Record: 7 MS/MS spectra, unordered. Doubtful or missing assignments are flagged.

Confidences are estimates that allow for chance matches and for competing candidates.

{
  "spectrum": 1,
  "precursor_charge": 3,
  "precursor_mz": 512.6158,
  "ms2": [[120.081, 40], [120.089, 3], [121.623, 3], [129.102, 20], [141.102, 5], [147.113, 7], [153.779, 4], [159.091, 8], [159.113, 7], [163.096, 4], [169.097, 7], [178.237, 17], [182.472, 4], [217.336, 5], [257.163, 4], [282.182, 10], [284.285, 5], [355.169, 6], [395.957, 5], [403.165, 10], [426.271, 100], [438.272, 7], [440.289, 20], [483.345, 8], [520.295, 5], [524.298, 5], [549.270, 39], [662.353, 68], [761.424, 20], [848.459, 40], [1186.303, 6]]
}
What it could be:
- MKPALFSVLC[Carbamidomethyl]EIK | 90%
Monoisotopic mass: 1534.8251 Da | Residues the ladder does not order: M1-F6, C10-I12
Identified fragments: 120.081 is immonium F; 129.102 is y1-H2O; 141.102 is int. PA-CO; 147.113 is y1; 169.097 is int. PA; 282.182 is int. PAL; 403.165 is int. LC[Carbamidomethyl]E; 524.298 is b5-NH3; 549.270 is y4; 662.353 is y5; 761.424 is y6; 848.459 is y7

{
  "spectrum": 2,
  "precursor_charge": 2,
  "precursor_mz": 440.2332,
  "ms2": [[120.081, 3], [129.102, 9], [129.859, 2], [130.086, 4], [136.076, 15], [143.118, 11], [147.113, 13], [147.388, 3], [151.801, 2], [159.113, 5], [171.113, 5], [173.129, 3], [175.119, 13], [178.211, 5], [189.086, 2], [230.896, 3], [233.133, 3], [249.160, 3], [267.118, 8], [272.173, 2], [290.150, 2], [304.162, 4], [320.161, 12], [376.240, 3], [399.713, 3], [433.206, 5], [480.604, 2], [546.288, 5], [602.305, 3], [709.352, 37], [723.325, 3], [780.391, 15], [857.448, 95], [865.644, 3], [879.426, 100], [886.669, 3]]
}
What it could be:
- VAYLEER | 95%
Monoisotopic mass: 878.4498 Da | Residues the ladder does not order: none
Identified fragments: 136.076 is immonium Y; 143.118 is a2; 171.113 is b2; 175.119 is y1; 304.162 is y2; 433.206 is y3; 546.288 is y4; 709.352 is y5; 780.391 is y6

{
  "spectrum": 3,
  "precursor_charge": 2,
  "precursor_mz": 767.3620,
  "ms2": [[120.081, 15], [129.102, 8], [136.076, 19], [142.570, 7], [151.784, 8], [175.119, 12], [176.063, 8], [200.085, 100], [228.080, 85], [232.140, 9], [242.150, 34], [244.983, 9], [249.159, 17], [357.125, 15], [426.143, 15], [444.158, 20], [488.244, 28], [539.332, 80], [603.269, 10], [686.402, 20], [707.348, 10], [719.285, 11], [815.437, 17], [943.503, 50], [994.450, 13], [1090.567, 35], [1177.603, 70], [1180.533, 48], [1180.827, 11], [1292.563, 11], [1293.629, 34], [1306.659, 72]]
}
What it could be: no confident match

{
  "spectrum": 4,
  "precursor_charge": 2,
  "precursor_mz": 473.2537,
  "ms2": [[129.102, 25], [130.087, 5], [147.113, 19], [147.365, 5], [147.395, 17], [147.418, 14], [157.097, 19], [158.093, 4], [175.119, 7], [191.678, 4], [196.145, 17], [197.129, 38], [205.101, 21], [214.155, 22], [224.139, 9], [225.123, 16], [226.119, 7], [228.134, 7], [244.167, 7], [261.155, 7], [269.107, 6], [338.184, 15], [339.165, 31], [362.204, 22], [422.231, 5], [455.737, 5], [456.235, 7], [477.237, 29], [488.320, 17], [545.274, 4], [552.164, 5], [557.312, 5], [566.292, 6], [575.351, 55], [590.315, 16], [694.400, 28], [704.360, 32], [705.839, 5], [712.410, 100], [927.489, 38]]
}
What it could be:
- QLNLDTNK | 98%
Monoisotopic mass: 944.4927 Da | Source protein: Leucine-rich repeat-containing protein 57-like (LOC113492586, A0A7E5VC68) | Species: Trichoplusia ni | Residues the ladder does not order: Q1-L2
Identified fragments: 129.102 is y1-H2O; 130.087 is y1-NH3; 147.113 is y1; 214.155 is a2; 224.139 is b2-H2O; 225.123 is b2-NH3; 261.155 is y2; 338.184 is b3-H2O; 339.165 is b3-NH3; 362.204 is y3; 477.237 is y4; 566.292 is b5-H2O; 590.315 is y5; 704.360 is y6

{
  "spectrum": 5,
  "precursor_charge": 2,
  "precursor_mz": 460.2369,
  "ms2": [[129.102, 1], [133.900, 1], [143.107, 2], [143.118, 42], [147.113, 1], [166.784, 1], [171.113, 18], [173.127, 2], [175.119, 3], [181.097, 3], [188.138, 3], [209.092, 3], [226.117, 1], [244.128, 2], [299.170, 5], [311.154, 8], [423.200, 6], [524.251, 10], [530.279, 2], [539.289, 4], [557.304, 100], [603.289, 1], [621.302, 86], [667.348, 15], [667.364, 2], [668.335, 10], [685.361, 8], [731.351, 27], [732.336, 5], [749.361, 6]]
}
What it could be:
- GLQPTTM[Oxidation]R | 90%
Monoisotopic mass: 918.4593 Da | Residues the ladder does not order: G1-L2, T6-M7
Identified fragments: 143.118 is a2; 171.113 is b2; 175.119 is y1; 226.117 is int. QP; 299.170 is b3; 311.154 is y5++; 423.200 is y3; 524.251 is y4; 557.304 is y5-CH4SO; 603.289 is y5-H2O; 621.302 is y5; 685.361 is y6-CH4SO; 731.351 is y6-H2O; 732.336 is y6-NH3; 749.361 is y6

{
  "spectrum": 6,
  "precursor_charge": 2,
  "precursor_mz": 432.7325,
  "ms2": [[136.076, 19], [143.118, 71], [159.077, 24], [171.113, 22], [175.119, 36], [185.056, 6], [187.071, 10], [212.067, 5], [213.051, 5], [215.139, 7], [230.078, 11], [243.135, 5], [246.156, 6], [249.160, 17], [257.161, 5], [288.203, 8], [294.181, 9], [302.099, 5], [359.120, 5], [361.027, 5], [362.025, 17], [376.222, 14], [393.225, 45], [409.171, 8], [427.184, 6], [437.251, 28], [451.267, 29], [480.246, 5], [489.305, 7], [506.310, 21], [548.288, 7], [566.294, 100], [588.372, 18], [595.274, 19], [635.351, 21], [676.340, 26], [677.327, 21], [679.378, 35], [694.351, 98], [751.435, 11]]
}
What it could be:
- AVQDYIR | 90%
Monoisotopic mass: 863.4501 Da | Source protein: THO complex subunit 2 (LOC113508377, A0A7E5X1X0) | Species: Trichoplusia ni | Residues the ladder does not order: A1-V2
Identified fragments: 136.076 is immonium Y; 143.118 is a2; 171.113 is b2; 175.119 is y1; 288.203 is y2; 451.267 is y3; 548.288 is y4-H2O; 566.294 is y4; 676.340 is y5-H2O; 677.327 is y5-NH3; 694.351 is y5

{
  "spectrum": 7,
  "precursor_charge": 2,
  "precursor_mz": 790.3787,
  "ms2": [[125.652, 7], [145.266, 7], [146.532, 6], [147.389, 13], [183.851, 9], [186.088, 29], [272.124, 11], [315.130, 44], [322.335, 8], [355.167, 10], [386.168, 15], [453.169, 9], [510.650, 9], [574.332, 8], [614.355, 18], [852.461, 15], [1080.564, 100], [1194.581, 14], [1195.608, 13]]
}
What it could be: no reliable match

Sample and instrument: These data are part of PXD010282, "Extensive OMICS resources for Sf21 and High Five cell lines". The study's record names Spodoptera frugiperda and Trichoplusia ni. The peptides result from digestion with trypsin. Peaks come from MaxQuant's processed lists, in which most multiply charged fragments are given as 1+.